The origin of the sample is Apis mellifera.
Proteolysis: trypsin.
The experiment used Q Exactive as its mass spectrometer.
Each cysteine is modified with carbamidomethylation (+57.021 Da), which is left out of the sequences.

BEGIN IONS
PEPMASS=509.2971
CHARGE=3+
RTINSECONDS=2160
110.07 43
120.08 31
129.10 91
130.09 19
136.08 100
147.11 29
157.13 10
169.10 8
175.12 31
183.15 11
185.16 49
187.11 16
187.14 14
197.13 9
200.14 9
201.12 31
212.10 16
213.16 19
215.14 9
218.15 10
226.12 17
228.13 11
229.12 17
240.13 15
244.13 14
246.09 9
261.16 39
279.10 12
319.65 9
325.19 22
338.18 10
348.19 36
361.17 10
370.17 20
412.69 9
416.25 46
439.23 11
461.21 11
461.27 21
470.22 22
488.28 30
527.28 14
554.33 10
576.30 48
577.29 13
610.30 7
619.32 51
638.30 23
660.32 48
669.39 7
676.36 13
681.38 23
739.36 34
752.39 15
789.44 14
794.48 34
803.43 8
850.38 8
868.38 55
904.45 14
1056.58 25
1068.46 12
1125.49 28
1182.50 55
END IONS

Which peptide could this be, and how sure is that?
VLEKPNIIMGGINK - 99%

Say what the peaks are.
129.10	y1-H2O
130.09	y1-NH3
147.11	y1
185.16	a2
213.16	b2
228.13	int GGI
244.13	y2-NH3
246.09	int MGG
261.16	y2
325.19	int PNI
488.28	y5
619.32	y6
681.38	b13-H2O^2+
794.48	b7
1056.58	y10
Probable co-eluting peptide: GTRGEHTEAEGGIYDISNK (4+, m/z 509.24): y3 348.19, y4 461.27, y5 576.30, b6 638.30, y6 739.36, b10 1068.46, b11 1125.49, b12 1182.50